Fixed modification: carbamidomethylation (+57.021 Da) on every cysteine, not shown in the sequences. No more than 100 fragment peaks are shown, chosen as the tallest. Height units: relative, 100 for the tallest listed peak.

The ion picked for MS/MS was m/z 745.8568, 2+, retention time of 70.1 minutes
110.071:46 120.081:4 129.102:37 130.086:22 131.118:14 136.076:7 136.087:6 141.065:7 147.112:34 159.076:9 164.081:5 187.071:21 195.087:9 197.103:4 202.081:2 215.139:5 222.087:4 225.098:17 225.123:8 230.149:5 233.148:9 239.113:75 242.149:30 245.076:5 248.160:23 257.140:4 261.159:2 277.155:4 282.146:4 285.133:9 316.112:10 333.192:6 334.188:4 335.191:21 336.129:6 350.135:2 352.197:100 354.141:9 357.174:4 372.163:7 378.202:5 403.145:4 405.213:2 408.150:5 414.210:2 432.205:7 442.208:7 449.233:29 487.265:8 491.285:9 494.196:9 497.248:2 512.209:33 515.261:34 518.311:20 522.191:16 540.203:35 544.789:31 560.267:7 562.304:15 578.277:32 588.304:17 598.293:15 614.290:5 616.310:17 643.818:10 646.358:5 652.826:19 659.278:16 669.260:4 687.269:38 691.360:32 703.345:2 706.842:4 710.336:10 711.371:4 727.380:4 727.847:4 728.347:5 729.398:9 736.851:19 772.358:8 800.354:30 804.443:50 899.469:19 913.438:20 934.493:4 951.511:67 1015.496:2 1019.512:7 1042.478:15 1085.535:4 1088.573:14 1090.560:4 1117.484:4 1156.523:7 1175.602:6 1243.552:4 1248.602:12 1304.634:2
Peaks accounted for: y1 147.112; y2 248.160; y3 335.191; y4 449.233; y5 578.277; y6 691.360; y7 804.443; y8 951.511; y9 1088.573; y9²⁺ 544.789; y10 1175.602; y10²⁺ 588.304; y11 1304.634; y11²⁺ 652.826; y12²⁺ 710.336; b2 187.071; b3 316.112; b4 403.145; b5 540.203; b6 687.269; b7 800.354; b8 913.438; b9 1042.478; b10 1156.523; b11 1243.552; y1-H2O 129.102; y1-NH3 130.086; y2-H2O 230.149; y4-NH3 432.205; y5-H2O 560.267; y8-NH3 934.493; y11-H2O²⁺ 643.818; b5-H2O 522.191; b6-H2O 669.260; a2 159.076; a5 512.209; a6 659.278; a7 772.358; precursor-H2O²⁺ 736.851; int(SH-CO) 197.103; int(NS) 202.081; int(SH) 225.098; int(DE) 245.076; int(HF-CO) 257.140; int(FL) 261.159; int(HF) 285.133; int(ESH-H2O) 336.129; int(ESH) 354.141; int(IEN) 357.174; int(SHF) 372.163; Imm-H 110.071; Imm-F 120.081
First choice: ADESHFLIENSTK
Assignment confidence: 99%
PTMs: none
Calculated mass: 1489.7049 Da
Precursor mass error: -3.9 ppm
Bonds covered: 12 of 12
Observed mass: 1489.699 Da
Order not shown by the fragments: none

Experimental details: This sample is of Homo sapiens origin. Sample details: strain: K562; treatment: none (nuclear proteome); extract: nuclear extract, FASP digest; method: label-free, SAX fractionation; fraction: SAX pH 8. Enzymatic digestion was performed using trypsin. Fragmentation | HCD.